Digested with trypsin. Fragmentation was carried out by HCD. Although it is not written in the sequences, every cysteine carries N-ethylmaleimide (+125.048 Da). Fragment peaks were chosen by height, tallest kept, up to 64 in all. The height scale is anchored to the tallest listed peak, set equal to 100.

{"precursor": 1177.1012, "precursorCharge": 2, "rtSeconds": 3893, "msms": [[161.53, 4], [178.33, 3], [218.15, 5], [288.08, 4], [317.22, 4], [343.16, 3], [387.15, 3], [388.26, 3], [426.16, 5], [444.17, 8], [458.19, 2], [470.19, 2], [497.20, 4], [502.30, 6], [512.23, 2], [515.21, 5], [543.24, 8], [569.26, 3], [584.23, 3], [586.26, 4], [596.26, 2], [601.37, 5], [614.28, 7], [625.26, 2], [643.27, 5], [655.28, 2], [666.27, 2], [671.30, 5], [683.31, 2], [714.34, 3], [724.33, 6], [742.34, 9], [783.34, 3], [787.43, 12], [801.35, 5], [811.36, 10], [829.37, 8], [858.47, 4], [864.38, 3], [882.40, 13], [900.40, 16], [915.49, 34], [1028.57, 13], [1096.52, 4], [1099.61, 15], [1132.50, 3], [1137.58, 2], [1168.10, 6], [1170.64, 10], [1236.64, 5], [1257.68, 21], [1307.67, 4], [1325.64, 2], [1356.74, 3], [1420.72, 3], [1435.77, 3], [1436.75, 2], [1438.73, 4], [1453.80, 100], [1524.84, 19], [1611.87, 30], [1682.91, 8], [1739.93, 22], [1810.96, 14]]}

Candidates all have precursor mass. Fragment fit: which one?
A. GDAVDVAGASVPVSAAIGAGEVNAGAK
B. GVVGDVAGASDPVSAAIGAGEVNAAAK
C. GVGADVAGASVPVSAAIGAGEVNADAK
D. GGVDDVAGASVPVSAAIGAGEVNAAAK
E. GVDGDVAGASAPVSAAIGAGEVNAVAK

E, GVDGDVAGASAPVSAAIGAGEVNAVAK. Count the b and y ions that match: 3 for A, 1 for B, 1 for C, 12 for D and 29 for E.

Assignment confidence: near certain
Ions assigned: 218.15 (y2), 317.22 (y3), 388.26 (y4), 502.30 (y5), 601.37 (y6), 787.43 (y8), 858.47 (y9), 915.49 (y10), 1028.57 (y11), 1099.61 (y12), 1170.64 (y13), 1257.68 (y14), 1356.74 (y15), 1453.80 (y16), 1524.84 (y17), 1611.87 (y18), 1682.91 (y19), 1739.93 (y20), 1810.96 (y21), 444.17 (b5), 543.24 (b6), 614.28 (b7), 671.30 (b8), 742.34 (b9), 829.37 (b10), 900.40 (b11), 1096.52 (b13), 1325.64 (b16), 1438.73 (b17), 426.16 (b5-18), 596.26 (b7-18), 724.33 (b9-18), 811.36 (b10-18), 882.40 (b11-18), 714.34 (a9), 1168.10 (precursor-18^2), 288.08 (DGD internal), 343.16 (EVN internal), 387.15 (VDGD internal)